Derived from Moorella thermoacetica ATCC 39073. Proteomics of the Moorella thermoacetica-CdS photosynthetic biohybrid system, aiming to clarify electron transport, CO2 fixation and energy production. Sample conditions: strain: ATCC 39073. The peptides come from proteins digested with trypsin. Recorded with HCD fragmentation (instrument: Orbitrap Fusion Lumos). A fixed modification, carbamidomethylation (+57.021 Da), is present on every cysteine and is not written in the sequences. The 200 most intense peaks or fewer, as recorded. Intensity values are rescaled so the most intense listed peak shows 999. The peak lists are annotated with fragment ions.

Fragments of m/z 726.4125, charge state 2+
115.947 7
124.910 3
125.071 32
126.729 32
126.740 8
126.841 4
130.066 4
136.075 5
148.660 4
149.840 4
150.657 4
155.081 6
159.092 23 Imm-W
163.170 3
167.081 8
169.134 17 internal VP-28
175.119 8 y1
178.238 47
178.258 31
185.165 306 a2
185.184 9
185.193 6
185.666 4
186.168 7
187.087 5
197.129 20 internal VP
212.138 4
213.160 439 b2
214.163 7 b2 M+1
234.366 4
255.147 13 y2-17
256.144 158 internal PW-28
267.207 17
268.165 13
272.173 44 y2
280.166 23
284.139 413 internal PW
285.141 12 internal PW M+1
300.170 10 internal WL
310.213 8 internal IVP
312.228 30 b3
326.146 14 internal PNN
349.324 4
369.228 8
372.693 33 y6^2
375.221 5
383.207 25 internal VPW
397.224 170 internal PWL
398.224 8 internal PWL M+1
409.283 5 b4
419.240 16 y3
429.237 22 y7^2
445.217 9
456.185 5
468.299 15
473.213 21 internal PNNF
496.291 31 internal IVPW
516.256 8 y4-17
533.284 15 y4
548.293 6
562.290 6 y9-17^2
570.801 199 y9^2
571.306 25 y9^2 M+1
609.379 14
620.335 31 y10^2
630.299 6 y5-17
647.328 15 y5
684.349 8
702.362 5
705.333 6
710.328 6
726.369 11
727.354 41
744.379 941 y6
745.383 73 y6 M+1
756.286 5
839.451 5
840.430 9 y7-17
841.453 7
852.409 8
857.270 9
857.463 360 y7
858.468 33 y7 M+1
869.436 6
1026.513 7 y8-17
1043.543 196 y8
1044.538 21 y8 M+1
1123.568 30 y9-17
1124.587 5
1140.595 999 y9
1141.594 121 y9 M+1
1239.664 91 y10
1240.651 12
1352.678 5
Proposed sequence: VIVPWLPNNFPR, very high
Mods: none | Calculated mass: 1450.8085 Da | Matched intensity: 91% | Bond coverage: 10 of 11 | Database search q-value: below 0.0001 | Precursor neutral mass: 1450.810 Da